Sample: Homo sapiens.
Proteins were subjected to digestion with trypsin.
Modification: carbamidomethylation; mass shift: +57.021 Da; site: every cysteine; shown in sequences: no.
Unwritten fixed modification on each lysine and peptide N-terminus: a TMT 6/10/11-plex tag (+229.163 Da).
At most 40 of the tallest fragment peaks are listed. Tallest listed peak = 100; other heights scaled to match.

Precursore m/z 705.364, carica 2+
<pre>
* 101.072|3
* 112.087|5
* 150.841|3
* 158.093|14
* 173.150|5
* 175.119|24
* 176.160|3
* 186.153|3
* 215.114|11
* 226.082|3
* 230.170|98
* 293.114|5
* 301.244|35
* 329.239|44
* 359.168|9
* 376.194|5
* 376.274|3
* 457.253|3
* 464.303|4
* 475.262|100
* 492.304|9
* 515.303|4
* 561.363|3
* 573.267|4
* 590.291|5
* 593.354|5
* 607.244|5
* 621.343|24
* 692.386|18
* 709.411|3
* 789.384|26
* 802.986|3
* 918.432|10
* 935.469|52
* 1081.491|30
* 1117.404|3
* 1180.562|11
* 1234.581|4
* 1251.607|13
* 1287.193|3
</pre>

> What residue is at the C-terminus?
Arginine, written R.

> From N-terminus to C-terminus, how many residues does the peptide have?
Residues: 11.

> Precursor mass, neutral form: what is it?
1408.713 Da, calculated as (m/z − 1.00728) × 2.

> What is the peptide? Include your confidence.
VYEAQDVGSGR
Confidence in the match: 0.99

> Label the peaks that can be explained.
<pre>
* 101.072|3 Q immonium
* 112.087|5 R-NH3 immonium
* 150.841|3 ?
* 158.093|14 y1-NH3
* 173.150|5 ?
* 175.119|24 y1
* 176.160|3 ?
* 186.153|3 ?
* 215.114|11 y2-NH3
* 226.082|3 ?
* 230.170|98 whole tag
* 293.114|5 YE internal
* 301.244|35 a1
* 329.239|44 b1
* 359.168|9 y4-NH3
* 376.194|5 y4
* 376.274|3 ?
* 457.253|3 y5-H2O
* 464.303|4 a2
* 475.262|100 y5
* 492.304|9 b2
* 515.303|4 ?
* 561.363|3 ?
* 573.267|4 y6-NH3
* 590.291|5 y6
* 593.354|5 a3
* 607.244|5 ?
* 621.343|24 b3
* 692.386|18 b4
* 709.411|3 ?
* 789.384|26 y8
* 802.986|3 ?
* 918.432|10 y9
* 935.469|52 b6
* 1081.491|30 y10
* 1117.404|3 ?
* 1180.562|11 ?
* 1234.581|4 ?
* 1251.607|13 ?
* 1287.193|3 ?
</pre>

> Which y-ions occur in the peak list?
y1, y4, y5, y6, y8, y9 and y10.